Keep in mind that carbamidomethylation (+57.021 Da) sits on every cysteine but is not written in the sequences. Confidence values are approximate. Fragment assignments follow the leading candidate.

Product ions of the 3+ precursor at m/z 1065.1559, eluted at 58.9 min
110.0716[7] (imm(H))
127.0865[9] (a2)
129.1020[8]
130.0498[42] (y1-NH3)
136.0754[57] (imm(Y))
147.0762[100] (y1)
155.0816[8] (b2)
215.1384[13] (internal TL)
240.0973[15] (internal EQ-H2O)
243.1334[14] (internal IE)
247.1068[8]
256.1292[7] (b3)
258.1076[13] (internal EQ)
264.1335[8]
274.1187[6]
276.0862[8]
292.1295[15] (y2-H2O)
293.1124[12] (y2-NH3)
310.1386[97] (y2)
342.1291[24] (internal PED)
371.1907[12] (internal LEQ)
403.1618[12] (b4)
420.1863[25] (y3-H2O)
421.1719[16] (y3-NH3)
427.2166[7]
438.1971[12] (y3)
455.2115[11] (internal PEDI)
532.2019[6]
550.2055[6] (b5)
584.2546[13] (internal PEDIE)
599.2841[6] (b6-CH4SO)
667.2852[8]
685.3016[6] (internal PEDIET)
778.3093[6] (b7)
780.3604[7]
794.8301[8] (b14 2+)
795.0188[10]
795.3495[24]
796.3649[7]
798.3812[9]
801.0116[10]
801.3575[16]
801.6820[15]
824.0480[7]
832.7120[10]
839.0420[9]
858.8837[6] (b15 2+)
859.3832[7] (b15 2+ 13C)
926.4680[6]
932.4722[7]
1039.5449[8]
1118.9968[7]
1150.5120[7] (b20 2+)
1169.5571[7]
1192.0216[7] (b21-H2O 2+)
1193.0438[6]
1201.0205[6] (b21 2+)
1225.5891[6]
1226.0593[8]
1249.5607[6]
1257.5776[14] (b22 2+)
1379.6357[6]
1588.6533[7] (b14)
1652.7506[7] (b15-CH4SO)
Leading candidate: GPTM[+15.9949]M[+15.9949]IDEDTHSQLKPEDIETLLEQYQ - secure, 99%
Formula: C135H213N33O52S2
Precursor mass error: -0.6 ppm
Matched intensity: 72%
Backbone bonds with an ion: 13 of 26
Measured neutral mass: 3192.446 Da
Order taken from the database: G1-P2, I6-D7, E8-L14, P16-E20, L23-E24

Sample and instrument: Proteins were cut into peptides with trypsin. MS instrument: Q Exactive | fragmentation: HCD.